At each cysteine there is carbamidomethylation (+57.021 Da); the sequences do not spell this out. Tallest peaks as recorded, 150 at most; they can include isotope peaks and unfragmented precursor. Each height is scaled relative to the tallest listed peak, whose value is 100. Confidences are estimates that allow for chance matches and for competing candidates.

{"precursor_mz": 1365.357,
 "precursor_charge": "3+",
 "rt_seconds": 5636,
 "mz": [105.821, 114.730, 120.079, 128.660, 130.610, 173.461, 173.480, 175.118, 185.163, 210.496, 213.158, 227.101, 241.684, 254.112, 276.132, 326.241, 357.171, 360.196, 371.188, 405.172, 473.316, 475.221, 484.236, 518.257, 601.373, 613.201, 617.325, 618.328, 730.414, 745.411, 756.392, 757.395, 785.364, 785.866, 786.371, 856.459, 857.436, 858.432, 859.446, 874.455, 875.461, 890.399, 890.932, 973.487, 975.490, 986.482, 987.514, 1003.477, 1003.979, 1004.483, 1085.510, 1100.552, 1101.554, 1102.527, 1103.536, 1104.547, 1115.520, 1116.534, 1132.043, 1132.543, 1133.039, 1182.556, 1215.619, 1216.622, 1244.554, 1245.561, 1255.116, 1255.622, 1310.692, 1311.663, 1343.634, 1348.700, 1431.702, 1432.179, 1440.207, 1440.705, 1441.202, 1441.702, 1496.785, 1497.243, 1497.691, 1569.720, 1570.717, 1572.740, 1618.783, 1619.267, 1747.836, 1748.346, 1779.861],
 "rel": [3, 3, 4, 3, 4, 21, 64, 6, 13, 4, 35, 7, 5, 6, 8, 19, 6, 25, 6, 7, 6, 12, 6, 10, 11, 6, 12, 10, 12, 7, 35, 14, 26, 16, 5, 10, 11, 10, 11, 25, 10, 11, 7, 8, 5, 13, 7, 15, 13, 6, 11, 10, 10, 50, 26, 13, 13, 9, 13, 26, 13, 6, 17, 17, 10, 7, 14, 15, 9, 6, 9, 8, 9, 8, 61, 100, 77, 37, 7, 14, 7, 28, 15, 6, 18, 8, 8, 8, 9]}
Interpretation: VLIFQEENEIPSSVFVKEPEPLPEVEEETPAIDANR, probability 0.99
PTMs: none
Chemical formula: C183H285N43O63
Theoretical neutral mass: 4093.0419 Da
Order not shown by the fragments: V1-L2, P11-V14, F15-V16, K17-E18, P19-E20, P21-L22, P30-I32, A34-N35
Fragment matches: 120.08 is Imm-F, 175.12 is y1, 185.16 is a2, 213.16 is b2, 227.10 is internal-EP, 276.13 is internal-FQ, 326.24 is b3, 357.17 is internal-NEI, 360.20 is y3, 371.19 is internal-PSSV, 405.17 is internal-FQE, 473.32 is b4, 475.22 is y4, 484.24 is internal-KEPE, 518.26 is internal-IFQE, 601.37 is b5, 617.33 is internal-PSSVFV, 618.33 is internal-PSSVFV iso1, 730.41 is b6, 756.39 is y7, 757.40 is y7 iso1, 785.36 is y14(2+), 785.87 is y14(2+) iso1, 786.37 is y14(2+) iso2, 857.44 is y8, 858.43 is y8 iso1, 859.45 is b7, 973.49 is b8, 986.48 is y9, 1003.48 is y18(2+), 1003.98 is y18(2+) iso1, 1004.48 is y18(2+) iso2, 1085.51 is b9-NH3, 1102.53 is b9, 1103.54 is b9 iso1, 1104.55 is b9 iso2, 1115.52 is y10, 1132.04 is y20(2+), 1132.54 is y20(2+) iso1, 1133.04 is y20(2+) iso2, 1215.62 is b10, 1216.62 is b10 iso1, 1244.55 is y11, 1245.56 is y11 iso1, 1255.12 is y22(2+), 1255.62 is y22(2+) iso1, 1311.66 is b23(2+), 1343.63 is y12, 1431.70 is y26-NH3(2+), 1440.21 is y26(2+), 1440.71 is y26(2+) iso1, 1441.20 is y26(2+) iso2, 1441.70 is y26(2+) iso3, 1569.72 is y14, 1570.72 is y14 iso1, 1779.86 is y16

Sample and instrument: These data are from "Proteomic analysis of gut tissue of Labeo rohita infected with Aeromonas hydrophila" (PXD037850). The biological source of the sample is Labeo rohita. Experimental condition: material: intestine tissue; treatment: vehicle (PBS injection); time: 48 hours post infection. The peptides result from digestion with trypsin. Spectra were acquired by HCD fragmentation; the instrument was Orbitrap Fusion.